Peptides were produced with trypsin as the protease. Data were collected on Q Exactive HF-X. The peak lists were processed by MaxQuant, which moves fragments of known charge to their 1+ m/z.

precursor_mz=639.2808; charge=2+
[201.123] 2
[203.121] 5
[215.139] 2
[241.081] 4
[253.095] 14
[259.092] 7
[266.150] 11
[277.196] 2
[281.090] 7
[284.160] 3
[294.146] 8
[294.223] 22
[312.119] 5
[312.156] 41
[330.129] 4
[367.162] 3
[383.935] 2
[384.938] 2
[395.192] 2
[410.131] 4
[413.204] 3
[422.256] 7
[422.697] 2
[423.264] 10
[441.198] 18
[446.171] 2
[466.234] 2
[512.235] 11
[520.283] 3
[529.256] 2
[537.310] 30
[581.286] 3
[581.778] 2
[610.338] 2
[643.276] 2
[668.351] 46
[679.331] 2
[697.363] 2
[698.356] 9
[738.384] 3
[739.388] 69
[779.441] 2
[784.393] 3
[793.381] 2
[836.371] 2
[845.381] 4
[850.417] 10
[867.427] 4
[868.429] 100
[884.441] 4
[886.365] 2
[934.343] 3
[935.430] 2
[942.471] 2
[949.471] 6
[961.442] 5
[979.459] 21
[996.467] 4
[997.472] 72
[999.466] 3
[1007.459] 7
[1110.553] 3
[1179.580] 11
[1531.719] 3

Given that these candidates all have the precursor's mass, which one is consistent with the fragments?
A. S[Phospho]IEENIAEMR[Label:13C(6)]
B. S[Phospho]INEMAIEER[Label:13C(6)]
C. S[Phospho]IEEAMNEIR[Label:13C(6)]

C, peptide S[Phospho]IEEAMNEIR[Label:13C(6)].

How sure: 0.99
Peak assignments: internal-EE-H2O 241.081, a2 253.095, internal-EE 259.092, y2-NH3 277.196, b2 281.090, y2 294.223, internal-EEA-H2O 312.119, b3-H3PO4 312.156, internal-EEA 330.129, b3 410.131, y3 423.264, b4-H3PO4 441.198, internal-EAMN 446.171, b5-H3PO4 512.235, y4-NH3 520.283, y4 537.310, b6-H3PO4 643.276, y5 668.351, y6 739.388, y7-H2O 850.417, y7 868.429, b8-H3PO4 886.365, y8-H2O 979.459, y8 997.472, y9 1110.553